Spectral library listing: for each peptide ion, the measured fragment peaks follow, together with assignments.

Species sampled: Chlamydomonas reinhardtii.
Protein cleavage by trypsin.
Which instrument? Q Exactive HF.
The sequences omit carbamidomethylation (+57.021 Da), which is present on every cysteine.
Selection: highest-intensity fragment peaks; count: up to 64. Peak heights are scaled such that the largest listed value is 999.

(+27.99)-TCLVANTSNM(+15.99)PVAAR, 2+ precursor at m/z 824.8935
129.102 18
136.075 12
175.119 45 y1
210.024 39
210.787 12
212.105 16
213.161 22
246.156 28 y2
290.080 250 b2
310.945 25
312.155 38
317.193 67 y3
334.198 26
338.318 25
403.164 332 b3
500.281 121
502.232 79 b4
506.462 51
513.317 242 y5
517.766 96
543.131 31
598.623 66
627.443 88
629.178 68
794.381 121
797.424 163 y8-CH4SO
898.444 109
962.471 188 y9
995.473 176
1012.511 650 y10-CH4SO
1034.524 239
1066.514 173
1083.550 999 y11-CH4SO
1130.504 196
1147.561 459 y11
Certainty: probable, 85%

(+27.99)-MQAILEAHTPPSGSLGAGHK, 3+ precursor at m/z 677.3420
160.043 13 b1
177.069 13
239.115 11 internal-HT
260.107 11 a2
270.091 12 b2-H2O
288.101 112 b2
359.138 112 b3
423.234 13
439.190 12 internal-EAHT
451.230 19 internal-LEAH
455.743 12 y10++
469.251 17 y5
472.222 28 b4
519.273 18
524.283 20
534.268 18
552.274 41
620.339 13
622.311 24
624.320 11
634.304 31
640.321 11
647.356 15
649.830 16 y14-H2O++
658.845 18 y14++
660.847 35
665.368 17
685.327 15
708.378 18 y8-H2O
714.351 28 b6
724.372 22
726.388 29 y8
736.393 30
747.378 64
780.403 28
813.421 36 y9
833.396 33
861.423 55
863.459 29
880.446 27
894.451 34
910.474 163 y10
989.508 87 y11-H2O
996.903 27
1007.526 999 y11
1074.499 31
1108.571 109 y12
1123.513 29
1227.633 41 y13-H2O
1353.713 58
1356.689 31
1540.788 91 y16-H2O
Certainty: probable, 90%